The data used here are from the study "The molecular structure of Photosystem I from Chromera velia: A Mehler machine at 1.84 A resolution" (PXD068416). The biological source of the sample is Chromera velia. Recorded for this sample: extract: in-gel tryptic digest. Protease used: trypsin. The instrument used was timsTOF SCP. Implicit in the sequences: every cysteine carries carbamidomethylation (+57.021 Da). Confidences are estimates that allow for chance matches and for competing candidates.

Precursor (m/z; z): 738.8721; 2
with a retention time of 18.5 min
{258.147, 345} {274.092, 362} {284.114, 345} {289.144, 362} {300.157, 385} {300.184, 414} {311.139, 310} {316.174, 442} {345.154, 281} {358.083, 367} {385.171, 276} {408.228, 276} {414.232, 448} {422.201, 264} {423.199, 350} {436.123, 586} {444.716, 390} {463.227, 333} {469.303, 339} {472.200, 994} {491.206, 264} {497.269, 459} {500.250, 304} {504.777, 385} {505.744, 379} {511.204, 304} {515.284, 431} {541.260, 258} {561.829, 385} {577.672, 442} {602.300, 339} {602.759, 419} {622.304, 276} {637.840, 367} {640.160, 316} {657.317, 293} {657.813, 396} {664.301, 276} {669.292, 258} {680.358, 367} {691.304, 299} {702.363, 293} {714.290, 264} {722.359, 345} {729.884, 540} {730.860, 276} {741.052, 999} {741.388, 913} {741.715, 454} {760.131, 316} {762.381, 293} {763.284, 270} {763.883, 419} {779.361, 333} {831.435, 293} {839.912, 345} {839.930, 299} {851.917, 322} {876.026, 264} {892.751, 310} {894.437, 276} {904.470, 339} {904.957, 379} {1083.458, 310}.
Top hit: SPTGEIILGGETM(+15.99)R [60%]
Annotation:
m/z 423.199: y3
m/z 779.361: y7
m/z 472.200: b5
m/z 680.358: b7-H2O
m/z 258.147: a3